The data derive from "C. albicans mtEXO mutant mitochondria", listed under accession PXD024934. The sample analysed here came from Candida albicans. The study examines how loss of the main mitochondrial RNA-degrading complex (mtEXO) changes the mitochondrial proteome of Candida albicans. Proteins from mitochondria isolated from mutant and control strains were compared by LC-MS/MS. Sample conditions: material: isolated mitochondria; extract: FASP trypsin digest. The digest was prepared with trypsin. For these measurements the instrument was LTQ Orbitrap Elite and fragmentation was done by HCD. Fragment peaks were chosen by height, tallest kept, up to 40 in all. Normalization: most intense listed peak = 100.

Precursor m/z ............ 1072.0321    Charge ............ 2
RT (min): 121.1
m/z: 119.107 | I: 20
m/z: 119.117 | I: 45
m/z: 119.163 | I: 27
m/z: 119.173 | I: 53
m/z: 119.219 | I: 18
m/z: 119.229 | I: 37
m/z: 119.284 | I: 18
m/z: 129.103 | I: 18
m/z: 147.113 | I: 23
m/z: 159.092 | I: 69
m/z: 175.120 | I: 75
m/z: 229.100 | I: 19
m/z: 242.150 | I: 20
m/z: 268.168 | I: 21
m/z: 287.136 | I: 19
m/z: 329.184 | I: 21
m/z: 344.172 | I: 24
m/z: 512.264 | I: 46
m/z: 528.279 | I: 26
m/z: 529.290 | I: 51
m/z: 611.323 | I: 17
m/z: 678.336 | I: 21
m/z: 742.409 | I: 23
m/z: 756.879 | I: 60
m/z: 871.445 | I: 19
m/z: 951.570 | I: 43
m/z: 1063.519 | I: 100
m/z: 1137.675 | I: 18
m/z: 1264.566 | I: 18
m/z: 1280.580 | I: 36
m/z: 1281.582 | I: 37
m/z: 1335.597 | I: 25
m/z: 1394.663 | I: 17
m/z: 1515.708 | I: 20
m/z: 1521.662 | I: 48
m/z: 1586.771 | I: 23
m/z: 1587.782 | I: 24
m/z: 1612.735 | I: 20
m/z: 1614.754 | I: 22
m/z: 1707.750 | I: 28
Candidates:
1. RLEEIGQMWEENVPAWR, 90%
Mods: none | Molecular formula: C95H143N27O28S | Calculated mass: 2142.0317 Da | Mass error: +8.4 ppm | Explained intensity: 43% | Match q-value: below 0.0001 | Protein's organism: Candida albicans | Order not fixed by the main ion series: R1-E4, I5-E10, P14-W16
Peaks accounted for: 159.09 [imm. W]; 175.12 [y1]; 268.17 [int. VPA]; 344.17 [y2-NH3]; 512.26 [y4-NH3]; 528.28 [b4]; 529.29 [y4]; 742.41 [y6]; 871.45 [y7]; 1063.52 [p-NH3^2]; 1515.71 [b12]; 1586.77 [a13]; 1587.78 [a13 isotope]; 1614.75 [b13]